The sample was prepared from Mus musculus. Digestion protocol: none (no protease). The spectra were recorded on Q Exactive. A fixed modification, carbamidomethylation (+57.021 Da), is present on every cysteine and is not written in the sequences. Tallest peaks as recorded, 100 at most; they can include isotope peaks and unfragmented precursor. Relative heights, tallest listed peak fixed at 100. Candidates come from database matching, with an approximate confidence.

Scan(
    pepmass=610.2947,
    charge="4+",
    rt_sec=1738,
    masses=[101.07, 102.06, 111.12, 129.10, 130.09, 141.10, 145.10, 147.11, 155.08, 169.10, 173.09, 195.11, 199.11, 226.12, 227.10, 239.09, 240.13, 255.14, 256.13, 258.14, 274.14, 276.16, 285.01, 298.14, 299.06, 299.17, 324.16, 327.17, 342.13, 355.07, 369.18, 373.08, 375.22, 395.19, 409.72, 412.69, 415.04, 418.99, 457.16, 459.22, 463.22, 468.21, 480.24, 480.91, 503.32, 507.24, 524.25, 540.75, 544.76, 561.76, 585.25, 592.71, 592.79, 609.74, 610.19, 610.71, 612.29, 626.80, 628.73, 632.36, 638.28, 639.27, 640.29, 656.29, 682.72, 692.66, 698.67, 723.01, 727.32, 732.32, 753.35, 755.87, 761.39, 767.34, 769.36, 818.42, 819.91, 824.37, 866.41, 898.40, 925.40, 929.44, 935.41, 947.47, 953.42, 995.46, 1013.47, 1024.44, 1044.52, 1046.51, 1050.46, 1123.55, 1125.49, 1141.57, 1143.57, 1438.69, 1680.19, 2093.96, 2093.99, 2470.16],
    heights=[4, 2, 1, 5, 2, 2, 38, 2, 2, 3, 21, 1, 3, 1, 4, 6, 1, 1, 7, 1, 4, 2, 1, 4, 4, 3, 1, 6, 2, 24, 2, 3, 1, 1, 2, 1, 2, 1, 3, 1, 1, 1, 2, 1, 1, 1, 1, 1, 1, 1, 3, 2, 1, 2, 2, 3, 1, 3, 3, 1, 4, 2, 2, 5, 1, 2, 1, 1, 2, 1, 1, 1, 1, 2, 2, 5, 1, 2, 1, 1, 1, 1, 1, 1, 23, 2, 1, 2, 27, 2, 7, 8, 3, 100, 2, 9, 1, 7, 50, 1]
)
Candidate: TATAPEDDKAPAEPPEGEEKVEK (0.99)
Chemical formula: C103H164N26O42
Backbone bonds with an ion: 13 of 22
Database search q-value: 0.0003
Precursor neutral mass: 2437.150 Da
Fragment ions: Imm-E (102.06); y1-H2O (129.10); y1-NH3 (130.09); internal-AP-CO (141.10); a2 (145.10); y1 (147.11); b2-H2O (155.08); internal-AP (169.10); b2 (173.09); internal-PP (195.11); internal-PE-CO (199.11); internal-PE (227.10); internal-APA (240.13); b3-H2O (256.13); y2-H2O (258.14); b3 (274.14); y2 (276.16); internal-APE (298.14); internal-EPP (324.16); b4-H2O (327.17); internal-PED (342.13); internal-APAE (369.18); y3 (375.22); internal-PAEP (395.19); y7(2+) (409.72); internal-PEDD (457.16); y13(3+) (480.24); y4 (503.32); b11-NH3(2+) (540.75); internal-PEDDK (585.25); y11-H2O(2+) (626.80); y5 (632.36); internal-PEDDKA (656.29); y19(3+) (698.67); y7 (818.42); y8 (947.47); y9 (1044.52); y10-H2O (1123.55); y10 (1141.57); y19 (2093.99)